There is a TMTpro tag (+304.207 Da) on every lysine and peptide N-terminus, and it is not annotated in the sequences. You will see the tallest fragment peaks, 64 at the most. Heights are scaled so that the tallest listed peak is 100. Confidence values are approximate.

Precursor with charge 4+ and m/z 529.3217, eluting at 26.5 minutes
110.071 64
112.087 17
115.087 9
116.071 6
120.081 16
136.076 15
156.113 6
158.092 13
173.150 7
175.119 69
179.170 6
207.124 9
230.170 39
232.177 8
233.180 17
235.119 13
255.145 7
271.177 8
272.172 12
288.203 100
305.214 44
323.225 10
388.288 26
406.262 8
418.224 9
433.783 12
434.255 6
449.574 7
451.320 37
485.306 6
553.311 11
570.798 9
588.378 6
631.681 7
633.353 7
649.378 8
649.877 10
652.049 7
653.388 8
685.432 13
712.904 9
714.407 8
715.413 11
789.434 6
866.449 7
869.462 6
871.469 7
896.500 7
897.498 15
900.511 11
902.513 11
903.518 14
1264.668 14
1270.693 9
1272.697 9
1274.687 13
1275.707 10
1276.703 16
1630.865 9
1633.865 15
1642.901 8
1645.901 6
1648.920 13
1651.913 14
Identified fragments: {"451.320": "y1 +K", "588.378": "y2 +H", "685.432": "y3 +P", "715.413": "b6^2+", "110.071": "Imm-H", "112.087": "Imm-R-NH3", "136.076": "Imm-Y", "305.214": "cleaved tag"}
Best candidate: KMEIYRPHK (90%)
Mods: only the fixed ones; Chemical formula: C78[13C]21H163N19[15N]6O22S; Intensity explained: 22%; Bonds covered: 3 of 8; Neutral mass: 2113.258 Da

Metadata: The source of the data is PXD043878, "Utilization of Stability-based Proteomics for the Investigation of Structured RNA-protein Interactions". Derived from Homo sapiens. Sample details: strain: LNCaP; material: nuclear lysate. The peptides result from digestion with trypsin. Fragment spectra were generated by HCD and measured on Orbitrap Exploris 480.